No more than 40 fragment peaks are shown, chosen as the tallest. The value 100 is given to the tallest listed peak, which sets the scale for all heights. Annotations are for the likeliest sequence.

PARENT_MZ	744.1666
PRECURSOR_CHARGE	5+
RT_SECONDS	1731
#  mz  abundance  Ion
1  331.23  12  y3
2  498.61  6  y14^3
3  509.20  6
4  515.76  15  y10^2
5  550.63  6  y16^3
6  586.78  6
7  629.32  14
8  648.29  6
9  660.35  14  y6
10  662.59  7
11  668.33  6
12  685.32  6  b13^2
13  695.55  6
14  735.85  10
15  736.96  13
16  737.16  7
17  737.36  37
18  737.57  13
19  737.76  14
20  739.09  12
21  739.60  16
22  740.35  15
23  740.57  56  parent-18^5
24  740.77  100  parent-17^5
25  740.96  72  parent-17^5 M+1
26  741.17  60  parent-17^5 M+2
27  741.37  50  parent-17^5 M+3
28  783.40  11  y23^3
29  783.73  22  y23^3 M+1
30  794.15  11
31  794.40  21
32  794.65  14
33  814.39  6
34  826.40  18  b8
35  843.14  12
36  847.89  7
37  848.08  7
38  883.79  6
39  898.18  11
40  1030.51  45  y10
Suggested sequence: EDGNKPGKEDGNKPGKEDGN(+0.98)GVHVVKPGDTVN(+0.98)DIAK - very low, 30%; else EDGNKPGKEDGNKPGKEDGNGVHVVKPGDTVN(+0.98)DIAK with an M+1 precursor - very low, 10%; else EDGNKPGKEDGN(+0.98)KPGKEDGNGVHVVKPGDTVN(+0.98)DIAK - very low, 5%; else another sequence or form - low, 55%
Observed mass: 3715.797 Da

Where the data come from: The sample was prepared from Rattus norvegicus. Sample conditions: strain: PC12; material: cells; treatment: none (naive); extract: immunoprecipitate, on-bead tryptic digest; mixed pair: Upf1 IP (heavy 18O) and IgG control IP (light 16O). For digestion, trypsin was used. Setup: Q Exactive, HCD.